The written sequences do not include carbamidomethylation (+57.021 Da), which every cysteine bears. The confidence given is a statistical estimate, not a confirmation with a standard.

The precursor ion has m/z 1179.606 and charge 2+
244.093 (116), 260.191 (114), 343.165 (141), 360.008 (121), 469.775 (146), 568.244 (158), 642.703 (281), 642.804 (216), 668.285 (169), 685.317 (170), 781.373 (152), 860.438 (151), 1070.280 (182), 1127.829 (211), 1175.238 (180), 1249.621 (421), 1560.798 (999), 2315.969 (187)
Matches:
  ENVQDVLPTLPNPDDYFLLR (90%)
Formula: C107H164N26O34; Calculated mass: 2357.1903 Da; Explained intensity: 57%; Cleavages seen: 5 of 19; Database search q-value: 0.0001; Protein: SEC14-like protein 2 (Sec14l2, Q99J08); Protein positions: 21-40; Taxon: Mus musculus; Observed mass: 2357.197 Da
Assignments:
1249.621	y10
1560.798	y13
244.093	b2
343.165	b3
685.317	b6
568.244	b5-H2O
668.285	b6-NH3
781.373	b7-NH3

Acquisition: Material from Mus musculus was analysed. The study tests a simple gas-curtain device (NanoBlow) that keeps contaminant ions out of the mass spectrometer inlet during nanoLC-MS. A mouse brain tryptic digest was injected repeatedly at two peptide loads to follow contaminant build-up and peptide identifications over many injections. Recorded for this sample: material: brain tryptic digest; dose: 100 ng peptide injected. Cleavage enzyme: trypsin. Acquisition details: instrument Q Exactive, fragmentation HCD.